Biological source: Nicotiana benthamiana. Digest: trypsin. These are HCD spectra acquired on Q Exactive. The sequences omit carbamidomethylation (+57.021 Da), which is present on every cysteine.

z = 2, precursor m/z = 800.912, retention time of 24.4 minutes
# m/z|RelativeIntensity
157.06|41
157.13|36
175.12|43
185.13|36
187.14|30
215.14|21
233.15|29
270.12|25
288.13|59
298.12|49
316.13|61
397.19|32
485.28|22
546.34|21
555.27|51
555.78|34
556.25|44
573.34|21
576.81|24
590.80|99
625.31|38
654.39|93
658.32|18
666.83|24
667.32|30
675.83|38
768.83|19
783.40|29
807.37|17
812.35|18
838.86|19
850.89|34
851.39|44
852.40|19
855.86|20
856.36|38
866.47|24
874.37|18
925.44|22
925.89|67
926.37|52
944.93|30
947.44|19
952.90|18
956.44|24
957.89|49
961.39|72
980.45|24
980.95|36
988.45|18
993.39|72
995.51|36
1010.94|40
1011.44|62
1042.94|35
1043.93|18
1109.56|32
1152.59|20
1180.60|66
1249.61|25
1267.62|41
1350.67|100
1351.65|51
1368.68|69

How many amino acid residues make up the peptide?
Length: 15 residues.

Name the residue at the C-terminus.
Residue: threonine (T).

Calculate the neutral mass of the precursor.
From (m/z − 1.00728) × 2 we get 1599.809 Da.

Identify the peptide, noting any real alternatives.
ALVDRVPDENASTIT [0.99]

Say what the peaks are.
{"157.13": "a2", "185.13": "b2", "215.14": "y2-H2O", "233.15": "y2", "555.27": "b10 2+", "590.80": "b11 2+", "625.31": "b12-H2O 2+", "654.39": "b6", "675.83": "b13-H2O 2+", "866.47": "b8", "947.44": "y9", "995.51": "b9", "1109.56": "b10", "1152.59": "a11", "1180.60": "b11", "1249.61": "b12-H2O", "1267.62": "b12", "1350.67": "b13-H2O", "1351.65": "b13-NH3", "1368.68": "b13"}